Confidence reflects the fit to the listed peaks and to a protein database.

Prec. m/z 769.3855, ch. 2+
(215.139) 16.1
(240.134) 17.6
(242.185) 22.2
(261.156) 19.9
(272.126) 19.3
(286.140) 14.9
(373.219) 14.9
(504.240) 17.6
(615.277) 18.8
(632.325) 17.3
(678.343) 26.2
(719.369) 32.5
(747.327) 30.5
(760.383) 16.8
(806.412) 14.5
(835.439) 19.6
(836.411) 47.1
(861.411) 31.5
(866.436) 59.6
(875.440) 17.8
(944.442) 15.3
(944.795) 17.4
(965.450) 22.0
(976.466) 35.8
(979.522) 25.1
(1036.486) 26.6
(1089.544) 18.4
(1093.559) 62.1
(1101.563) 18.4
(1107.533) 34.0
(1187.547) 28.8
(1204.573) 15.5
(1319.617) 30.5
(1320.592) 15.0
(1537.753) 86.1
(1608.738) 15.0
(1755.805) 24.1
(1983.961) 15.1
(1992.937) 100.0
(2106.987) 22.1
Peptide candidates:
* SSGGGVNLFSGTTPTR	high
Formula: C64H104N20O24
Monoisotopic mass: 1536.7532 Da
Mass error: +2.1 ppm
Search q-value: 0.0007
Source protein: Nucleoporin NUP37 (BJF96_g4956, A0AA44WHH4)
Position in protein: 520-535
Precursor neutral mass: 1536.756 Da
Annotated peaks:
373.219: y3+
719.369: y7+
760.383: p-H2O++
866.436: y8+
979.522: y9+
1093.559: y10+
1537.753: p+

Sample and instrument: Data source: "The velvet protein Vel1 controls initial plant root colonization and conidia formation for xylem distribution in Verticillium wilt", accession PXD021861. In terms of species, the sample is from Verticillium dahliae JR2. Recorded for this sample: strain: JR2; material: mycelium; medium: potato dextrose medium; time: 72 h growth; extract: GFP-Trap affinity pull-down. Peptides were produced with trypsin as the protease. Tandem mass spectra were obtained on Q Exactive HF. Processing: isotope clusters collapsed and converted to charge 1; other peaks left as measured.